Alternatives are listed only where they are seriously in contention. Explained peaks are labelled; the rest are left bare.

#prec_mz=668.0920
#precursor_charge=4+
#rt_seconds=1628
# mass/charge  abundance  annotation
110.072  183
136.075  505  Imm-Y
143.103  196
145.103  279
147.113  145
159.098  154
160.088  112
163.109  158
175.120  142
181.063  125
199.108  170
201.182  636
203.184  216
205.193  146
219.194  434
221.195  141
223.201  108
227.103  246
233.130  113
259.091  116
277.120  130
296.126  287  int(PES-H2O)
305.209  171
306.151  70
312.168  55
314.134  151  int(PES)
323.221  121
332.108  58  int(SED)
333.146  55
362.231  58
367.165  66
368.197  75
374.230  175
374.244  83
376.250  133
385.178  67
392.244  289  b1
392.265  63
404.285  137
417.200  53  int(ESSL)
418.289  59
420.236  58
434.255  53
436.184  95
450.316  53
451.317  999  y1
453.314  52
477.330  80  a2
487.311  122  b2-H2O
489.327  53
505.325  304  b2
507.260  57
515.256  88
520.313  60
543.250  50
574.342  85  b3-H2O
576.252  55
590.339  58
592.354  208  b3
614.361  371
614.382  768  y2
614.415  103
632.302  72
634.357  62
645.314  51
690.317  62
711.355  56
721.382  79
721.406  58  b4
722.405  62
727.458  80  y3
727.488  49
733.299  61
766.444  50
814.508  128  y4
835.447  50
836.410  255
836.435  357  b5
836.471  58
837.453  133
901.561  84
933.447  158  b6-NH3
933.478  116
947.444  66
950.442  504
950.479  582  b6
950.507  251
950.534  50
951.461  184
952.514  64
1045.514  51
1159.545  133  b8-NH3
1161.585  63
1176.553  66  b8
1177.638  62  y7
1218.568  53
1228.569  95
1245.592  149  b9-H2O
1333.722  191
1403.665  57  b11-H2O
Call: (itraq8)-SLSEDNPESASAFESSLYK(itraq8)
Estimated confidence: secure
Modified residues: an iTRAQ 8-plex tag on the N-terminus and an iTRAQ 8-plex tag on K19
Molecular formula: C102[13C]14H181N27[15N]2O42
Theoretical neutral mass: 2668.3329 Da
Explained intensity: 38%
Protein: GBF-interacting protein 1 N-terminal domain-containing protein (Ahy_B03g061645, A0A444ZRL1)
Protein's organism: Arachis hypogaea
Precursor neutral mass: 2668.339 Da

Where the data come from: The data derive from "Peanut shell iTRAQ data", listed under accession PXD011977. organism=Arachis hypogaea. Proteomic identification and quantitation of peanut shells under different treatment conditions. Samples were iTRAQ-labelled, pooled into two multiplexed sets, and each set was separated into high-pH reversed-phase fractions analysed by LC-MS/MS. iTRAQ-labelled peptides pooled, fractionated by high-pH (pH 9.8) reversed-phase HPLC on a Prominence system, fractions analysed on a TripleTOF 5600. Sample details: run type: fraction series; material: shell; extract: high-pH reversed-phase peptide fraction; itraq channels: mixed treatment conditions. Proteins were digested with trypsin. The peptides were measured on TripleTOF 5600.